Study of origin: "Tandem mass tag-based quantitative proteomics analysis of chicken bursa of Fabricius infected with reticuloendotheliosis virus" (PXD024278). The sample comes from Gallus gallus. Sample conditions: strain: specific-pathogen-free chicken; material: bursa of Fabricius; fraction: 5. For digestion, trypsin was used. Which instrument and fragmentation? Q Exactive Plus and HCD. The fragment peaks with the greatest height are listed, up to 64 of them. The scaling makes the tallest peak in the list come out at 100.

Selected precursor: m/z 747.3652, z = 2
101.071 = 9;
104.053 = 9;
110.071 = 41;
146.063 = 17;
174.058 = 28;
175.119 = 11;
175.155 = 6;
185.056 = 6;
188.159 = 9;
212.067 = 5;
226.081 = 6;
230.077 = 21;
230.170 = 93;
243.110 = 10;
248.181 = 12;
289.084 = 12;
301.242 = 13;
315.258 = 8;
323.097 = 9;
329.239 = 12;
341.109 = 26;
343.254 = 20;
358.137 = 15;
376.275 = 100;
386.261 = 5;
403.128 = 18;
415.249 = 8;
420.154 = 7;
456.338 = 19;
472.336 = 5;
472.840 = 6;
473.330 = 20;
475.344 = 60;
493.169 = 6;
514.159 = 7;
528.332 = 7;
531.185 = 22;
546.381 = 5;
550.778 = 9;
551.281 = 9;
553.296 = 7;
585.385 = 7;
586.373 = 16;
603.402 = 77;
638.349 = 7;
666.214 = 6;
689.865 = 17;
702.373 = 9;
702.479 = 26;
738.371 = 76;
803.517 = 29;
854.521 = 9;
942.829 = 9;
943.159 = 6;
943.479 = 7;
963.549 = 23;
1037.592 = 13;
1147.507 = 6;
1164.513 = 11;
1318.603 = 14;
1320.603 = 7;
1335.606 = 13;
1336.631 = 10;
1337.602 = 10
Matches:
- [+42.0106]-MDNQC[+57.0215]TVQVK[+229.1629] (confident, 99%)
Modifications: acetylation on the N-terminus, carbamidomethylation on C5 and a TMT 6/10/11-plex tag on K10
Monoisotopic mass: 1492.7217 Da
Bond coverage: 8 of 9
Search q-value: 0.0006
Taxon: Gallus gallus
Measured neutral mass: 1492.716 Da
Stretches of unproven order: T6-V7
Annotation:
y1 376.275
intact tag 230.170
y3 603.402
y2 475.344
y5 803.517
b1 174.058
y6 963.549
b4 531.185
int DN 230.077
b3 403.128
a1 146.063
y3-17 586.373
int DNQ 358.137
b2 289.084
int NQ 243.110
imm M 104.053
imm Q 101.071
b4-17 514.159